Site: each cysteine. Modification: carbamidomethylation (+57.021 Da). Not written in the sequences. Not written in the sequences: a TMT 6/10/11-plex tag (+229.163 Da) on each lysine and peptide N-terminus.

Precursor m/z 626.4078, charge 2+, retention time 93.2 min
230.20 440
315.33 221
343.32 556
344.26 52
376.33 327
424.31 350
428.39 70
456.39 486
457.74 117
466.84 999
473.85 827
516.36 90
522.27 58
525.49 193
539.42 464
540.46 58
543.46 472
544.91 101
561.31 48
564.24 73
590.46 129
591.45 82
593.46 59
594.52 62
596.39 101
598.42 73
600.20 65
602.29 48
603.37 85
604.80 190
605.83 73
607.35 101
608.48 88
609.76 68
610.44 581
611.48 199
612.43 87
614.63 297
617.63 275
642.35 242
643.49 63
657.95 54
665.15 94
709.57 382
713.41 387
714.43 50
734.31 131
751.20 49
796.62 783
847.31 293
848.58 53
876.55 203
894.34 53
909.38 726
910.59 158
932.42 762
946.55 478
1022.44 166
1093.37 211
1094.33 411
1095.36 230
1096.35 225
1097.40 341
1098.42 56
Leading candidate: LLSLYGK
Confidence in the match: 0.80
Competing matches: LLSLGYK - 0.15
The peaks leave doubt about the order of one residue pair.
Labelled peaks for the leading candidate: 315.33 a1+; 343.32 b1+; 376.33 y1+; 428.39 a2+; 456.39 b2+; 525.49 b3-H2O+; 543.46 b3+; 596.39 y3+; 617.63 p-H2O++; 709.57 y4+; 796.62 y5+; 848.58 a6+; 876.55 b6+

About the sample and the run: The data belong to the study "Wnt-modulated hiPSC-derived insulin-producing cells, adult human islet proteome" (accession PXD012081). The sample analysed here came from Homo sapiens. Conditions of this sample: run type: fraction series; material: hiPSC-derived pancreatic endocrine cells and adult pancreatic islets (mixed in TMT pool); extract: basic pH reversed-phase peptide fraction. The digest was prepared with trypsin. MS/MS on Orbitrap Fusion, fragmentation by CID. Fragments were measured at unit resolution, so match them within 0.5 m/z.